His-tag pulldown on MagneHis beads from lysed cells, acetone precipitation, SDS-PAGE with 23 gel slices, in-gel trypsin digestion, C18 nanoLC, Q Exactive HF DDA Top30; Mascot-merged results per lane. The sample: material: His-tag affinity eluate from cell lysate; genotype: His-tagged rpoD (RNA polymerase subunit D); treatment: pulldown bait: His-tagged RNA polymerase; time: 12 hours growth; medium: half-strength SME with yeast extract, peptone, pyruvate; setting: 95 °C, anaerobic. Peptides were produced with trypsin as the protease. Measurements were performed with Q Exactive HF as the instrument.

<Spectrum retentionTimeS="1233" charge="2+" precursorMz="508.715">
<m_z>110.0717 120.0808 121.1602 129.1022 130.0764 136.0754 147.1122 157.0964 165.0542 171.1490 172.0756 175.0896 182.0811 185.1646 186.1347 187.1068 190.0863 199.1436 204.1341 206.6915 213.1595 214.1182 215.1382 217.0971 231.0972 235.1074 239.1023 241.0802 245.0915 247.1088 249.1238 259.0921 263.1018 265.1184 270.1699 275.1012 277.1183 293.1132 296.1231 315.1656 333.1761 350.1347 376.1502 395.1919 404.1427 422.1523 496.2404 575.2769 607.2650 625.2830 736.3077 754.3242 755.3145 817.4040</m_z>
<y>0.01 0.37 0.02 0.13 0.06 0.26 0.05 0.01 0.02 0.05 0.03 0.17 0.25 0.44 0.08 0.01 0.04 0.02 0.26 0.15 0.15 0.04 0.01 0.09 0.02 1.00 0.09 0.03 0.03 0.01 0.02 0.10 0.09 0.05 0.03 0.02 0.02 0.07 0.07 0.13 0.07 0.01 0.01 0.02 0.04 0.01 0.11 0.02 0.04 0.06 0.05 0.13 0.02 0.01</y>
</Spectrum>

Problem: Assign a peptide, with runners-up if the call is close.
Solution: DFEEYEGK
Posterior probability: 0.99

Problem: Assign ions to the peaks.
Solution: 120.0808 (immonium F) | 129.1022 (y1-H2O) | 136.0754 (immonium Y) | 147.1122 (y1) | 187.1068 (y2-NH3) | 204.1341 (y2) | 231.0972 (internal-EE-CO) | 235.1074 (a2) | 241.0802 (internal-EE-H2O) | 245.0915 (b2-H2O) | 249.1238 (internal-FE-CO) | 259.0921 (internal-EE) | 263.1018 (b2) | 265.1184 (internal-EY-CO) | 275.1012 (internal-EY-H2O) | 277.1183 (internal-FE) | 293.1132 (internal-EY) | 315.1656 (y3-H2O) | 333.1761 (y3) | 350.1347 (internal-YEG) | 404.1427 (internal-EEY-H2O) | 422.1523 (internal-EEY) | 496.2404 (y4) | 607.2650 (y5-H2O) | 625.2830 (y5) | 736.3077 (y6-H2O) | 754.3242 (y6)